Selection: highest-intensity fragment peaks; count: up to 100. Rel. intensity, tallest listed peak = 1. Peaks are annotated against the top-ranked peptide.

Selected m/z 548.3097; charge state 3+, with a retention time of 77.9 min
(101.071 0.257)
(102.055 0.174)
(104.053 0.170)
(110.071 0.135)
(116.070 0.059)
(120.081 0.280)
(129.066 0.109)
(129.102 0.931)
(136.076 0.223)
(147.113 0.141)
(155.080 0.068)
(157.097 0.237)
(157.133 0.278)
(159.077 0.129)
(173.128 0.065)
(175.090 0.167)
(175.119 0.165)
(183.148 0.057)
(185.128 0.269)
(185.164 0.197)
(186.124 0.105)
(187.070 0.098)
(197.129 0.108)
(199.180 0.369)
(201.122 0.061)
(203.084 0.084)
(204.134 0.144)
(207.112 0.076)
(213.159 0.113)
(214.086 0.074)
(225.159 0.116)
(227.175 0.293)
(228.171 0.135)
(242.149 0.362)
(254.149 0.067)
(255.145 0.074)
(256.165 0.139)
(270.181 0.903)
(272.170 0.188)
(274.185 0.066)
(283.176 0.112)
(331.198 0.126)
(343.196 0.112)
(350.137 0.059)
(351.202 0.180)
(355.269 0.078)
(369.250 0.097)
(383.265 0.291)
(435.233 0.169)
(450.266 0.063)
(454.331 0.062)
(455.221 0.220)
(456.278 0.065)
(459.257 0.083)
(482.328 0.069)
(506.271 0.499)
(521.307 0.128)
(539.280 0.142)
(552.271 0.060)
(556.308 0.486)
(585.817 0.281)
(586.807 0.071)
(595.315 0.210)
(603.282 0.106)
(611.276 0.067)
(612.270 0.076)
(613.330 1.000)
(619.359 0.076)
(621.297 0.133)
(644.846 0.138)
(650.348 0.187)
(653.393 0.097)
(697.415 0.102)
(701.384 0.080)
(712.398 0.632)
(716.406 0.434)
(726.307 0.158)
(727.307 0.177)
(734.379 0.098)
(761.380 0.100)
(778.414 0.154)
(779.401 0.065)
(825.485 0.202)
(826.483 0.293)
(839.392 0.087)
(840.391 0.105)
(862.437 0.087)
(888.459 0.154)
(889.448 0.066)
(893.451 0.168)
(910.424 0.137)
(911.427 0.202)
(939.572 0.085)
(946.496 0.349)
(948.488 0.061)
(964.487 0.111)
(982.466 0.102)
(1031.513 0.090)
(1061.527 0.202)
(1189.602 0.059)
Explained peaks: 101.071: a2; 102.055: immonium E; 120.081: immonium F; 129.066: b2; 129.102: y1-H2O; 147.113: y1; 186.124: y2-H2O; 204.134: y2; 242.149: b3; 351.202: y3; 450.266: y4; 521.307: y5; 586.807: y11-NH3++; 595.315: y11++; 644.846: y12++; 650.348: y6; 697.415: b7; 701.384: y13++; 761.380: y7-NH3; 778.414: y7; 946.496: y9; 1061.527: y10; 1189.602: y11
Candidate sequences:
  GALIVKDPAQEAVFGK - almost certain
Mods: none; Chemical formula: C75H123N19O22; Calculated monoisotopic mass: 1641.9090 Da; Intensity explained: 25%; Cleavages seen: 13 of 15; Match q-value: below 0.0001; Observed mass: 1641.907 Da; Residues the ladder does not order: G1-A2, P8-A9
Looks chimeric with: DPHASLLTGEPGKGDPLAYPR, charge 4, m/z 548.53; its peaks: 175.119: y1; 272.170: y2; 435.233: y3; 506.271: y4; 619.359: y5; 621.297: b6; 716.406: y6; 734.379: b7; 888.459: y8

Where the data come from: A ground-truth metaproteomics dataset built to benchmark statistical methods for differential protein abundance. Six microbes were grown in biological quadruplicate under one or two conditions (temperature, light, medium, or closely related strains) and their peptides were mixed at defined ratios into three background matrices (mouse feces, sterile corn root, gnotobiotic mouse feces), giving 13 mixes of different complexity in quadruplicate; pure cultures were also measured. Digestion: trypsin. Fragment spectra were generated by HCD and measured on Orbitrap Exploris 480.